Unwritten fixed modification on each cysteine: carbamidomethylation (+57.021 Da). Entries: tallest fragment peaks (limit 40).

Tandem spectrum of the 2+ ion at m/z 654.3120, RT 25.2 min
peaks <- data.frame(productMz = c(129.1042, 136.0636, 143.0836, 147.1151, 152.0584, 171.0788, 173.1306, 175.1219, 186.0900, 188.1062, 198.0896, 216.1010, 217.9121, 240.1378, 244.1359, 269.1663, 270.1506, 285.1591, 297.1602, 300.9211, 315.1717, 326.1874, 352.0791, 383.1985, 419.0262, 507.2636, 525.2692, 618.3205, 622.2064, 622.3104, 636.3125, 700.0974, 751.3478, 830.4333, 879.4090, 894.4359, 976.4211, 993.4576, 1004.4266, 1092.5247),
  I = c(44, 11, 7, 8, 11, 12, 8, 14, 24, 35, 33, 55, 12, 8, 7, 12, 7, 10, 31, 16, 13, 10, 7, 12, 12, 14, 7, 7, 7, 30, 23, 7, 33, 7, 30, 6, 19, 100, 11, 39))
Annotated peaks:
175.1219	y(1)
188.1062	a(2)
198.0896	b(2)-H2O
216.1010	b(2)
297.1602	b(3)-H2O
315.1717	b(3)
622.3104	y(5)
751.3478	y(6)
879.4090	y(7)
976.4211	y(8)-NH3
993.4576	y(8)
1092.5247	y(9)
Peptide candidates: {"NTVNQENTTMR": "99%"}
Explained intensity: 57%
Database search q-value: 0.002
Precursor neutral mass: 1306.609 Da
Order taken from the database: N1-T2, N7-M10

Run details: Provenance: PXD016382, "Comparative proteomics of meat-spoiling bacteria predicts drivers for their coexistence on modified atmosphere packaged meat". Enzyme: trypsin. Acquisition: HCD on Q Exactive HF-X.